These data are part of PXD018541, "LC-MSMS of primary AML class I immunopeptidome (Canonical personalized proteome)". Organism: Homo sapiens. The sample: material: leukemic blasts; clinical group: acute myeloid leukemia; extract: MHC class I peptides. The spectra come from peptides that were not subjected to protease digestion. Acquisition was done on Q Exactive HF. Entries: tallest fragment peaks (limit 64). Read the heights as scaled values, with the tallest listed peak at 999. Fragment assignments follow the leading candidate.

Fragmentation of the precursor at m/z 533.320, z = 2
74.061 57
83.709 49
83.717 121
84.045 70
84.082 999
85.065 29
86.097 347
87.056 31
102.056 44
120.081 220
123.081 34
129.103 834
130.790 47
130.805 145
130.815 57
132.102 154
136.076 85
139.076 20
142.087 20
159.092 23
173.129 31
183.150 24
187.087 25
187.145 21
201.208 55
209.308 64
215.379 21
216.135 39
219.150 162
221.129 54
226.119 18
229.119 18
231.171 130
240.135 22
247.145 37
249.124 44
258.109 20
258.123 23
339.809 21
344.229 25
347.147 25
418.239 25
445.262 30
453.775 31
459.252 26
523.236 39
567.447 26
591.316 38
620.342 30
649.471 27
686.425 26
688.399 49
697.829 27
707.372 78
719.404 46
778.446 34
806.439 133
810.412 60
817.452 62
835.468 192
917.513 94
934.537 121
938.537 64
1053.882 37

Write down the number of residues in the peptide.
It has 9 residues.

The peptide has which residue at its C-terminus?
L/I, leucine or isoleucine.

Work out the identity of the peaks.
132.102: y1 +L; 231.171: y2 +V; 216.135: b2 +KS; 344.229: b3 +K; 688.399: b6 +KDT; 835.468: b7 +F; 418.239: b7^2; 934.537: b8 +V; 817.452: b7-H2O; 917.513: b8-NH3; 74.061: T immonium; 84.082: K-NH3 immonium; 86.097: L/I immonium; 120.081: F immonium

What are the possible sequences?
KSKKDTFVL (prob. 0.99)